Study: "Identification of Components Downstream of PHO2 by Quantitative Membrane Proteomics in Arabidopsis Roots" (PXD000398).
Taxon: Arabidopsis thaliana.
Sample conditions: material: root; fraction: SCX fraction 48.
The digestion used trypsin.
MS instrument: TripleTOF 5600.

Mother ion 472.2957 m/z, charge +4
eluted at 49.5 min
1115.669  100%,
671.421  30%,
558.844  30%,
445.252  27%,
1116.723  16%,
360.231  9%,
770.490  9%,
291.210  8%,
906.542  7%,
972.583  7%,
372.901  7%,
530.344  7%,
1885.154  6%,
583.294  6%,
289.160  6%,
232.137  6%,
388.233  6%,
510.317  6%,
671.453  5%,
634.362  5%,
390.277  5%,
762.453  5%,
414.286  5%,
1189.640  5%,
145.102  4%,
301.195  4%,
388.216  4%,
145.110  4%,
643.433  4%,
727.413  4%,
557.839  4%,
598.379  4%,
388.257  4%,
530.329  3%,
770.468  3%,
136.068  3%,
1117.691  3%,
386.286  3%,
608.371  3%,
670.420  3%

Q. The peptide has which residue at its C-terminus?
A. K = lysine.

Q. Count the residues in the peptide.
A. A total of 14 residues.

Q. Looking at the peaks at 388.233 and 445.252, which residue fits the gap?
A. The gap amounts to 57.019; the matching residue is glycine (G) at residue mass 57.021.

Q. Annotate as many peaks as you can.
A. y1 291.210 | y2 390.277 | y4 634.362 | y5 906.542 | y6^2 510.317 | y7^2 558.844 | y7^3 372.901 | y8^2 608.371 | b1 232.137 | b2 289.160 | b3 388.233 | b4 445.252 | b6 671.421 | b7 770.490 | a3 360.231 | internal LK(+144.10) 386.286

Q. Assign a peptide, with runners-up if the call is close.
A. (+144.10)-SGVGLIVPLK(+144.10)DEVK(+144.10)
Confidence: 99%
Not ruled out: none in contention

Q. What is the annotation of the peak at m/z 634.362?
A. Peak at m/z 634.362, assigned y4: the last 4 residues (DEVK), charge 1+.